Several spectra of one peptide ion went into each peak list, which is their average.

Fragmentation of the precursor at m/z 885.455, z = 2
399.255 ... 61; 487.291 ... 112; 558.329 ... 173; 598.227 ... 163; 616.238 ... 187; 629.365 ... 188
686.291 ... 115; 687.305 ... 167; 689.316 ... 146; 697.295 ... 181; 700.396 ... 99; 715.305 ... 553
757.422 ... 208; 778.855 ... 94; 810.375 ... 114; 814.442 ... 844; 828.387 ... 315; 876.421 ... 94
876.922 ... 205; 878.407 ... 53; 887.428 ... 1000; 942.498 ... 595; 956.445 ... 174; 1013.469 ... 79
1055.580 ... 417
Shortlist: {"ELEEDVLQGGAAANVVR": "firm, 99%"}
Chemical formula: C74H124N22O28 | Monoisotopic mass: 1768.8955 Da | Bond coverage: 9 of 16
Identified fragments: 814.44: y9+; 942.50: y10+; 715.31: b6+; 1055.58: y11+; 828.39: b7+; 757.42: y8+; 876.92: parent-NH3++; 629.37: y6+; 616.24: b5+; 697.30: b6-H2O+; 956.45: b8+; 558.33: y5+; 687.31: a6+; 598.23: b5-H2O+; 810.38: b7-H2O+; 487.29: y4+; 700.40: y7+; 1013.47: b9+

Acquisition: Sample from Zea mays. Precursor fragmentation: CID.